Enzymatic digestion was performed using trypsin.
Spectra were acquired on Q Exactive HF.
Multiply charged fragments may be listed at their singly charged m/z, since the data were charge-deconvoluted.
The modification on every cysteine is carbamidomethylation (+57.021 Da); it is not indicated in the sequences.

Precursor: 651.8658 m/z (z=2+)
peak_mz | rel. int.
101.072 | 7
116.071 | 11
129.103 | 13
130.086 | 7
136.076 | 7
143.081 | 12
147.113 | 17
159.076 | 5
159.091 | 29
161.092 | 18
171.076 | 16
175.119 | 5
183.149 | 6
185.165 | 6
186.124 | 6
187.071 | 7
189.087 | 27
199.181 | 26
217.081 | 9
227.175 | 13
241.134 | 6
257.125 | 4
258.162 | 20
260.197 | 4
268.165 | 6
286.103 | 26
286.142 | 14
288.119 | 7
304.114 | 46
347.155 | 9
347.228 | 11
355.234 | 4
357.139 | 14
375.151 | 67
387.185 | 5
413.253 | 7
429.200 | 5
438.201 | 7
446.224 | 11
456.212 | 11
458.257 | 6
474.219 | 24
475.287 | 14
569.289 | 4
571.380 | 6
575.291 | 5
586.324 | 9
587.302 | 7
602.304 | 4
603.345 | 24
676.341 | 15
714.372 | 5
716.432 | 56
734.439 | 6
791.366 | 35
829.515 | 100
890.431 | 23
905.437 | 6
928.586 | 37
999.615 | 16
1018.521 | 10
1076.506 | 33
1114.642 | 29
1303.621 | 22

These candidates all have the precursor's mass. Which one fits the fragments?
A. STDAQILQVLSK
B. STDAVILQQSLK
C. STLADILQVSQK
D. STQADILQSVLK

The answer is B, STDAVILQQSLK.

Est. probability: 99%
Fragment assignments:
y7: 829.515
b4: 375.151
y6: 716.432
b3: 304.114
y8: 928.586
y10: 1114.642
b2: 189.087
b3-H2O: 286.103
int IL-CO: 199.181
b5: 474.219
y5: 603.345
a2: 161.092
y1: 147.113
y9: 999.615
b2-H2O: 171.076
b4-H2O: 357.139
y4: 475.287
int DAV: 286.142
y1-H2O: 129.103
int IL: 227.175
y3: 347.228
b5-H2O: 456.212
a5: 446.224
a4: 347.155
y5-NH3: 586.324
int TD: 217.081
int DA: 187.071
immonium Q: 101.072
int TDA: 288.119
b6: 587.302
y1-NH3: 130.086
y4-NH3: 458.257
int DA-CO: 159.076
int TDAV: 387.185
b6-H2O: 569.289
int QQ: 257.125
int ILQ: 355.234
y2: 260.197